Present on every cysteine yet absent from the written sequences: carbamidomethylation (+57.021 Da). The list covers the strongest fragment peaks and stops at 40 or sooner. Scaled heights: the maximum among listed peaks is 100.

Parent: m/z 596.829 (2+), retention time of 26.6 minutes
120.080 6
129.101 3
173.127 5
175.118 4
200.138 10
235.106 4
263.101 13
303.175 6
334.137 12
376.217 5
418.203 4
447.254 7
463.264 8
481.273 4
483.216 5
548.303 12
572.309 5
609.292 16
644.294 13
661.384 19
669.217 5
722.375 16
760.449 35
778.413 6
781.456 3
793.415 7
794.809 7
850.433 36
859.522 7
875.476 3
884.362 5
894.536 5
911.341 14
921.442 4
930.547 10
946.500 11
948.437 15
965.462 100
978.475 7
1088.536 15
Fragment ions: 120.080 [imm. F], 129.101 [y1-H2O], 235.106 [a2], 263.101 [b2], 334.137 [b3], 376.217 [y4], 447.254 [y5], 548.303 [y6], 661.384 [y7], 760.449 [y8], 859.522 [y9], 930.547 [y10]
Assignment: FDAVVLTAGATK (confidence 99%)
Formula: C54H89N13O17
Bond coverage: 7 of 11
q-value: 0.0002
Observed mass: 1191.643 Da

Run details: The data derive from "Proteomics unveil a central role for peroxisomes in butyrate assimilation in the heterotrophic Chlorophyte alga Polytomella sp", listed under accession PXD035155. Sample from Polytomella sp. SAG 198.80. Experimental condition: strain: SAG 198.80; material: cells; medium: HAP medium with acetate (1 gC/L); time: exponential growth phase. Digestion enzyme: trypsin. Note that the instrument was Q Exactive HF.